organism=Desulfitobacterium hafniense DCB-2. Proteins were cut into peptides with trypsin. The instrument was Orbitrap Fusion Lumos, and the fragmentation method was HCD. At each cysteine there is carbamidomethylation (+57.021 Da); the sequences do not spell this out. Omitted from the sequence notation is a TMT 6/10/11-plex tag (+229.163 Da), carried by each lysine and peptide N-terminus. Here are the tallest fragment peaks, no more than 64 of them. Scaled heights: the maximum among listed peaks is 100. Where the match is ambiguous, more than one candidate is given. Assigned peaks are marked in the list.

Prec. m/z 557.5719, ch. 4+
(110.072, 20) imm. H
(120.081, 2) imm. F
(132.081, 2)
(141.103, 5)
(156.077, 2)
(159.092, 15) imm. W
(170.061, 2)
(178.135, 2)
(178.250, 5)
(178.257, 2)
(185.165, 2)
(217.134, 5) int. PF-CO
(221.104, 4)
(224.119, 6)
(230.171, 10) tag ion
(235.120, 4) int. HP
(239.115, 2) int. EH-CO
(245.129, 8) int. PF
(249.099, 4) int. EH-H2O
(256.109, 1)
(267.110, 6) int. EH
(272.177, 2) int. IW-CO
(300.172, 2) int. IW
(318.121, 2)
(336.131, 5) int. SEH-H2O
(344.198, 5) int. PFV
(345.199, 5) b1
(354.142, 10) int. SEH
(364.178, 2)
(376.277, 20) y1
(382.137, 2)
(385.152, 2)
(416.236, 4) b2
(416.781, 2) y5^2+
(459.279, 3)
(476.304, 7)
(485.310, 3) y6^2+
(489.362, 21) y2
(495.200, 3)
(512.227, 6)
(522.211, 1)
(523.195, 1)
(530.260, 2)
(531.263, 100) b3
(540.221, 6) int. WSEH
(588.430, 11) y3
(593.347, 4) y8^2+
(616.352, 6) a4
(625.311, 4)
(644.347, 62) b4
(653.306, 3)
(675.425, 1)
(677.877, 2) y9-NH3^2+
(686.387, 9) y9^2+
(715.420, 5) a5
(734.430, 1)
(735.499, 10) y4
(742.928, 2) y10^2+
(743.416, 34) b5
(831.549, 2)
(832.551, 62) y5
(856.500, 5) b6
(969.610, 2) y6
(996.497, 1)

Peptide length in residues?
Its length is 15 residues.

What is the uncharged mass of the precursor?
In daltons, 2226.258, from (m/z − 1.00728) × 4.

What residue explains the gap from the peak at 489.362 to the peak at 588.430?
The distance between the peaks is 99.068, which fits the residue mass of valine (V), 99.068.

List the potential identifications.
DADIVIWSEHPFVLK
Probability: 99%

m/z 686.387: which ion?
Peak at m/z 686.387, assigned y9^2+: the last 9 residues (WSEHPFVLK), charge 2+.